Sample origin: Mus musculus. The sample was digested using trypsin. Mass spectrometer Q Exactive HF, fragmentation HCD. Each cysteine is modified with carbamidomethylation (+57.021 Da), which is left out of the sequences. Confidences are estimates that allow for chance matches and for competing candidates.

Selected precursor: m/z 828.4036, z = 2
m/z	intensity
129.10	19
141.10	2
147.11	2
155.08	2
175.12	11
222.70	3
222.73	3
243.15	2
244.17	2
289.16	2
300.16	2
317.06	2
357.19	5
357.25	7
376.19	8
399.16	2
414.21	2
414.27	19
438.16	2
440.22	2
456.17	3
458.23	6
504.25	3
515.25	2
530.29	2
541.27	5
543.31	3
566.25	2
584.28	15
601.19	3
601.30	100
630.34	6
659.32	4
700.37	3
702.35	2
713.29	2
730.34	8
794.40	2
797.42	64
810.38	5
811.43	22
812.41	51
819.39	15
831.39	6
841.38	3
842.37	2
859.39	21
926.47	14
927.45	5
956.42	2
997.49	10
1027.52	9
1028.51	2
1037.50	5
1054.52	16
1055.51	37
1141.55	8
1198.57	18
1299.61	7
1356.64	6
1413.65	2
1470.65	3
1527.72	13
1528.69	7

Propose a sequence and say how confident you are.
KGGGGTGSGAEPVPGASNR (very high, 99%)

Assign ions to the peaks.
- y1, 175.12
- y2, 289.16
- y3, 376.19
- y5, 504.25
- y6, 601.30
- y7, 700.37
- y8, 797.42
- y9, 926.47
- y10, 997.49
- y11, 1054.52
- y12, 1141.55
- y13, 1198.57
- y14, 1299.61
- y15, 1356.64
- y16, 1413.65
- y17, 1470.65
- y18, 1527.72
- b3, 243.15
- b4, 300.16
- b5, 357.19
- b6, 458.23
- b7, 515.25
- b9, 659.32
- b10, 730.34
- b11, 859.39
- b12, 956.42
- b13, 1055.51
- b6-H2O, 440.22
- b8-H2O, 584.28
- b11-H2O, 841.38
- b11-NH3, 842.37
- b13-H2O, 1037.50
- a10, 702.35
- a11, 831.39
- p-H2O²⁺, 819.39
- int PG, 155.08

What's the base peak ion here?
m/z 601.30 is assigned as y6, that is, the last 6 residues (PGASNR), charge 1+.